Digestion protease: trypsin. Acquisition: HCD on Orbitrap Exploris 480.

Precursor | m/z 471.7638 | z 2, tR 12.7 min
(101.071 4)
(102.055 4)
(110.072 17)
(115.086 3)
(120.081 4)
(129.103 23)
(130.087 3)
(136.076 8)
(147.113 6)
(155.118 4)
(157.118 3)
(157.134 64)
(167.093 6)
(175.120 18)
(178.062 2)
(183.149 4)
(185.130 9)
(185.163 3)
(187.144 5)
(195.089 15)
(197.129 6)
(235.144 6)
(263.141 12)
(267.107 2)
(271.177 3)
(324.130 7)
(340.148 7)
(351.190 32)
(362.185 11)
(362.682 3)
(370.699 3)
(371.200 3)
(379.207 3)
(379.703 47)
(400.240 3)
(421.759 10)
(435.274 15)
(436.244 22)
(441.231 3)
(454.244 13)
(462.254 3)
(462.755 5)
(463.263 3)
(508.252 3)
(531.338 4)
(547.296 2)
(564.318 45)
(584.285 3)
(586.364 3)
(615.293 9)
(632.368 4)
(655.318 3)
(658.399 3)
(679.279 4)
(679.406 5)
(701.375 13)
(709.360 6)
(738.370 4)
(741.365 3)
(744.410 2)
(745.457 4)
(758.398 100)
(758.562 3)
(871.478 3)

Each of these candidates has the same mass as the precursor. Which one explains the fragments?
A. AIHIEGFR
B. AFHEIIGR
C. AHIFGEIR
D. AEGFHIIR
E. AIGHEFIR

(E)

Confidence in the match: near certain, 99%
Peak annotations: Imm-E 102.055; Imm-H 110.072; Imm-F 120.081; a2 157.134; GH-CO internal 167.093; y1 175.120; b2 185.130; GH internal 195.089; HE internal 267.107; y2-NH3 271.177; GHE internal 324.130; y5 2+ 351.190; y6-H2O 2+ 370.699; b4 379.207; y6 2+ 379.703; y3 435.274; y7 2+ 436.244; precursor-H2O 2+ 462.755; b5 508.252; y4-NH3 547.296; y4 564.318; b6 655.318; y5 701.375; y6-NH3 741.365; y6 758.398; y7 871.478